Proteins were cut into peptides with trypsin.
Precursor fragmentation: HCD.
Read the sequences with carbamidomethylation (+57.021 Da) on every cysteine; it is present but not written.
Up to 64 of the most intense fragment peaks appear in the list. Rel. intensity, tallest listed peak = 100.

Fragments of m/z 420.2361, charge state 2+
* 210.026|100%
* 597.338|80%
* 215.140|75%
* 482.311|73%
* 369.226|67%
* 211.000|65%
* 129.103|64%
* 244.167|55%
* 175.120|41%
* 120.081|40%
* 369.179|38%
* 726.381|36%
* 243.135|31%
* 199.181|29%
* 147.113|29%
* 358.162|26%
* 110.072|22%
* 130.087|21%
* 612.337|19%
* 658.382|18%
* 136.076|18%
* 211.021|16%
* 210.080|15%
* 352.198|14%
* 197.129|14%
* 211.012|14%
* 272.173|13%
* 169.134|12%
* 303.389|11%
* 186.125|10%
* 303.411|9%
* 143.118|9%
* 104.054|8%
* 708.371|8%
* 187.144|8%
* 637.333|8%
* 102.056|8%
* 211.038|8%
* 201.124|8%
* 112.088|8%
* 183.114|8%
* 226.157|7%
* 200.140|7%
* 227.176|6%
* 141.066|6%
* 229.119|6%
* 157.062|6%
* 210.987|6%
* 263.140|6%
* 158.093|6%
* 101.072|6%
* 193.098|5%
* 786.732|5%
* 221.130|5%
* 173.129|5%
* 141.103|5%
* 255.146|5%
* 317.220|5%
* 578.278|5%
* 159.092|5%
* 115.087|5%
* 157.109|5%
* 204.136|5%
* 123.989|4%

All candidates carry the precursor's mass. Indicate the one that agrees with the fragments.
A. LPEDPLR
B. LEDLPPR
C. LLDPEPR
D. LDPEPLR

Candidate B. Totals of matched b and y ions: 2 for A, 8 for B, 4 for C and 3 for D.

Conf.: near certain, 99%
Fragment matches:
- 175.120: y1
- 272.173: y2
- 369.226: y3
- 482.311: y4
- 597.338: y5
- 726.381: y6
- 243.135: b2
- 358.162: b3
- 157.109: y1-H2O
- 158.093: y1-NH3
- 255.146: y2-NH3
- 352.198: y3-NH3
- 708.371: y6-H2O
- 215.140: a2
- 102.056: E immonium
- 112.088: R-NH3 immonium